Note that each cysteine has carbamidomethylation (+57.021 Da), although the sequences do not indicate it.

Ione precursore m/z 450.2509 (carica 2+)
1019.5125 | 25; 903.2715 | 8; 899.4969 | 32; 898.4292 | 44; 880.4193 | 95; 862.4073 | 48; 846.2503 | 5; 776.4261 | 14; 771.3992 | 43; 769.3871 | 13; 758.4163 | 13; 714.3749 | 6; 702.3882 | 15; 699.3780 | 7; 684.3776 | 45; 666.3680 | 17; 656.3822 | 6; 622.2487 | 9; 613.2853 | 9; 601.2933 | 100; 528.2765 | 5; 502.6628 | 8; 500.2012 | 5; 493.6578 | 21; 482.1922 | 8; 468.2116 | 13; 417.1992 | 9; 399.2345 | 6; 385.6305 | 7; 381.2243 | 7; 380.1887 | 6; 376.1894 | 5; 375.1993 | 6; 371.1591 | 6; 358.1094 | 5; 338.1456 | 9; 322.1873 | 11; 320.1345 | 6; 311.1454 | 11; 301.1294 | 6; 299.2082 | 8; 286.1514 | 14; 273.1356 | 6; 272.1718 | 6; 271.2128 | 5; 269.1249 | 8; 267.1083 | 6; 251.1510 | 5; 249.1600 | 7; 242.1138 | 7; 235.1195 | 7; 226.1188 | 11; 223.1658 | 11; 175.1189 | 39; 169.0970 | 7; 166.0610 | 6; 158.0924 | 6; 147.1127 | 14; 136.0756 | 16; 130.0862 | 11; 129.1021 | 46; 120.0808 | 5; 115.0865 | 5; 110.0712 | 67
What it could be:
* KGIPEAER - 99%
Formula: C38H66N12O13; Calculated mass: 898.4872 Da; Precursor mass error: +0.0 ppm; Explained intensity: 26%; Measured neutral mass: 898.487 Da; Peptide ends: one end was not made by the enzyme; Order taken from the database: P4-E5, A6-E7
Assigned peaks: 601.2933 = y(5)+; 771.3992 = y(7)+; 175.1189 = y(1)+; 899.4969 = p+; 286.1514 = y(2)-H2O+; 299.2082 = b(3)+; 169.0970 = b(2)-NH3+; 714.3749 = y(6)+; 375.1993 = y(3)+; 158.0924 = y(1)-NH3+; 271.2128 = a(3)+

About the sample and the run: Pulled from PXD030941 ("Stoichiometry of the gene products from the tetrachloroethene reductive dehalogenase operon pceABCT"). Proteolysis was carried out with trypsin. MS/MS acquired on Orbitrap Exploris 480.